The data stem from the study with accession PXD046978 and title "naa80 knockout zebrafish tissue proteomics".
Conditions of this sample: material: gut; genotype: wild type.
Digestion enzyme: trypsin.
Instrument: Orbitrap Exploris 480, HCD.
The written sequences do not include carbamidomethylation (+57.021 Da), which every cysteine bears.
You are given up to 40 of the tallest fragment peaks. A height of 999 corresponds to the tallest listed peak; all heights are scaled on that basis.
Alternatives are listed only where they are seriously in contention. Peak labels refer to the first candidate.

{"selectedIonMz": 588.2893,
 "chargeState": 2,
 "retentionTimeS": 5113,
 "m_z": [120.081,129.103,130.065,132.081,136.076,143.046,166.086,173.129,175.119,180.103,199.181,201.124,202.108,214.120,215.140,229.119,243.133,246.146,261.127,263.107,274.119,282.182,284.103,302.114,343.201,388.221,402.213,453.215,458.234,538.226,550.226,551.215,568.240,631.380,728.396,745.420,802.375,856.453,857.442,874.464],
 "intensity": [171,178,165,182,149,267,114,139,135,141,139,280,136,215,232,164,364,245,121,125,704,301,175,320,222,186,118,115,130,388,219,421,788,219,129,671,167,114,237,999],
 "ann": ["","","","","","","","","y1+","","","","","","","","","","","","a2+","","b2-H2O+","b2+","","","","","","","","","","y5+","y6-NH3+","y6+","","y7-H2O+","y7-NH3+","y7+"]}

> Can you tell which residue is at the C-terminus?
The residue is arginine (R).

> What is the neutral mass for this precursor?
Multiplying (m/z − 1.00728) by 2 gives a neutral mass of 1174.564 Da.

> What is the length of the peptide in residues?
Residues: 9.

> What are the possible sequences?
DWENTELIR
How sure: 99%

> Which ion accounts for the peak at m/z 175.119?
m/z 175.119 is labelled y1+, which refers to the last residue (R), charge 1+.

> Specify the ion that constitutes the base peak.
The signal at m/z 874.464 corresponds to y7+, namely the last 7 residues (ENTELIR), charge 1+.

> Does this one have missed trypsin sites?
Count: 0.